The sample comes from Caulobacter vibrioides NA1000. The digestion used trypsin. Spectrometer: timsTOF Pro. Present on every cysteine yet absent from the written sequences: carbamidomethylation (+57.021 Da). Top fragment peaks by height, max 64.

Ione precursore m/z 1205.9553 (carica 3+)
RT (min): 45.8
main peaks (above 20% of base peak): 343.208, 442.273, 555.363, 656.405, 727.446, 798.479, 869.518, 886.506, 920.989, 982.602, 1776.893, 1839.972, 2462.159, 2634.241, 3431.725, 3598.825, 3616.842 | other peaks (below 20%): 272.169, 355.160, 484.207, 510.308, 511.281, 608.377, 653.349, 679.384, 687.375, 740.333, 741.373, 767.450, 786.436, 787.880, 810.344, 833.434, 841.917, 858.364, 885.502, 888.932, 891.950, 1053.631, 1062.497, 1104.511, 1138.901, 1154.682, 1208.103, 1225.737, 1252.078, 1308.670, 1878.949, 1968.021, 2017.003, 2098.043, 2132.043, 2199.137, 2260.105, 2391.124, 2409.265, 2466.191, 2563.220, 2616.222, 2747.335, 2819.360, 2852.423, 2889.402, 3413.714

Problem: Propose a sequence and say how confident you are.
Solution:
* AIPLNVSAPFHCPLMQPAADEMATALAAATIVAPR (confidence 99%)

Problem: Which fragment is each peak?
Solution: 272.169 -> y2+; 343.208 -> y3+; 442.273 -> y4+; 555.363 -> y5+; 656.405 -> y6+; 727.446 -> y7+; 798.479 -> y8+; 869.518 -> y9+; 982.602 -> y10+; 1053.631 -> y11+; 1154.682 -> y12+; 1225.737 -> y13+; 1839.972 -> y19+; 1968.021 -> y20+; 3431.725 -> y33+; 608.377 -> b6+; 1776.893 -> b16+; 2260.105 -> b21+; 2391.124 -> b22+; 2462.159 -> b23+; 2563.220 -> b24+; 2634.241 -> b25+; 2747.335 -> b26+; 2889.402 -> b28+; 3413.714 -> y33-H2O+; 2616.222 -> b25-H2O+; 355.160 -> internal PAAD

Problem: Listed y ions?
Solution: y2, y3, y4, y5, y6, y7, y8, y9, y10, y11, y12, y13, y19, y20 and y33.

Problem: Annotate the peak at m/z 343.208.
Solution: The ion y3+ accounts for m/z 343.208: the last 3 residues (APR), charge 1+.

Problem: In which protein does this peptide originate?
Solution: Malonyl CoA-acyl carrier protein transacylase (CCNA_01746, A0A0H3C853), residues 194 to 228.